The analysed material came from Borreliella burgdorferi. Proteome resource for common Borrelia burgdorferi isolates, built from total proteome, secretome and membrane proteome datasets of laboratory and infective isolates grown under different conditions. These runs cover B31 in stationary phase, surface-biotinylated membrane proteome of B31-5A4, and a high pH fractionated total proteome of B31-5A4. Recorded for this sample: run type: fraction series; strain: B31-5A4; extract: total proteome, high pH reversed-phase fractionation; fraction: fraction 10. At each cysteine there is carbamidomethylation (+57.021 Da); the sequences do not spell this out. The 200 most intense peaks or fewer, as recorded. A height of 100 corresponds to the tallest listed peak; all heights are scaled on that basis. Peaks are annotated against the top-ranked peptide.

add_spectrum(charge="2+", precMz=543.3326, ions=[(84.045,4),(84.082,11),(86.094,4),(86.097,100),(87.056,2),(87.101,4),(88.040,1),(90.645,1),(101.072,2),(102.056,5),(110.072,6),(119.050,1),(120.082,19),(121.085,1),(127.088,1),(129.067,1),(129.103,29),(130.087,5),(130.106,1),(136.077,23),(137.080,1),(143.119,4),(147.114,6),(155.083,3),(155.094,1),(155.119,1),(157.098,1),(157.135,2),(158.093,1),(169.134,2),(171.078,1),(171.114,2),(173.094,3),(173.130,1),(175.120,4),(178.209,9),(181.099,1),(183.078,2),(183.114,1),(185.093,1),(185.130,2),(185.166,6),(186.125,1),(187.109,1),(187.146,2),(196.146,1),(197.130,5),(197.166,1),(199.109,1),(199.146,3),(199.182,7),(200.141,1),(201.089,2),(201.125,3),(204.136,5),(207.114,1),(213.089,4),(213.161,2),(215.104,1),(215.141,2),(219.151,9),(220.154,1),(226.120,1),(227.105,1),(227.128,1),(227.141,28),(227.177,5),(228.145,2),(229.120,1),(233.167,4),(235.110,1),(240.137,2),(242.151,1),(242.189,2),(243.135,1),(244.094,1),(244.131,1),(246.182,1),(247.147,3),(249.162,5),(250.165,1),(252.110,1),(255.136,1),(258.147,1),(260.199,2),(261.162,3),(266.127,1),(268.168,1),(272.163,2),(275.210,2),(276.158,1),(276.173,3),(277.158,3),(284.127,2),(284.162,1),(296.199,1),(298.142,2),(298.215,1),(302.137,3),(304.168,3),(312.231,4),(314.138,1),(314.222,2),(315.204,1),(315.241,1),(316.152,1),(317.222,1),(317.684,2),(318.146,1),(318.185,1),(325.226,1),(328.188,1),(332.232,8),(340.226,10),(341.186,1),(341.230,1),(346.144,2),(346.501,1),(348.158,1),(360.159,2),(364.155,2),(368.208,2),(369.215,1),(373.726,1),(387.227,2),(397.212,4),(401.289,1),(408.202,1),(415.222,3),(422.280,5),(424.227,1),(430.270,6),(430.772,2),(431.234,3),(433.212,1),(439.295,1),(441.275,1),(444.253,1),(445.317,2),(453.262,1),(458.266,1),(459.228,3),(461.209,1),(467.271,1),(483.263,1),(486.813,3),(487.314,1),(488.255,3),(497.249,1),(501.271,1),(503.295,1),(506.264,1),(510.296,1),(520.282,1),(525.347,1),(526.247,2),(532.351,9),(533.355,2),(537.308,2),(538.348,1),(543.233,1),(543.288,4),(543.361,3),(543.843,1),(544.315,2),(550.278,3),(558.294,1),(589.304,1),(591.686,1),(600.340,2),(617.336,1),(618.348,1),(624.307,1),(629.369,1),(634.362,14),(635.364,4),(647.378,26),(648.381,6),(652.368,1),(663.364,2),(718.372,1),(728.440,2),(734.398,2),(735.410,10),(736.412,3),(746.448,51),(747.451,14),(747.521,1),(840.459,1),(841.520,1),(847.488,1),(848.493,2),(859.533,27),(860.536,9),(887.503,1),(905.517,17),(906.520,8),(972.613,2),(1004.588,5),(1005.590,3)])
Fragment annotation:
84.082: immonium K-NH3
86.097: immonium L/I
87.101: immonium L/I isotope
88.040: immonium D
129.103: y1-H2O
130.087: y1-NH3
130.106: y1-H2O isotope
147.114: y1
173.130: SL-CO internal
183.114: SL-H2O internal
185.166: IV-CO internal
186.125: y2-H2O
187.109: y2-NH3
199.146: a2
199.182: II-CO internal
201.125: SL internal
204.136: y2
213.161: IV internal
215.104: VD internal
227.141: b2
227.177: II internal
228.145: b2 isotope
242.189: LK internal
284.127: VDS-H2O internal
298.142: DSL-H2O internal
302.137: VDS internal
312.231: a3
314.222: y3-H2O
315.204: y3-NH3
316.152: DSL internal
328.188: IVD internal
332.232: y3
340.226: b3
341.230: b3 isotope
373.726: y7 2+
415.222: IVDS internal
430.270: y8 2+
430.772: y8 2+ isotope
439.295: b4
441.275: IIVD internal
444.253: DSLK internal
445.317: y4
486.813: y9 2+
487.314: y9 2+ isotope
532.351: y5
533.355: y5 isotope
629.369: y6-H2O
647.378: y6
648.381: y6 isotope
728.440: y7-H2O
746.448: y7
747.451: y7 isotope
841.520: y8-H2O
859.533: y8
860.536: y8 isotope
972.613: y9
Putative IDs:
#1 [+42.0106]-AIIVDSLKGK, probability 99%
Modified residues: acetylation on the N-terminus; Elemental formula: C49H88N12O15; Explained intensity: 56%; Backbone bonds with an ion: 9 of 9; Measured neutral mass: 1084.651 Da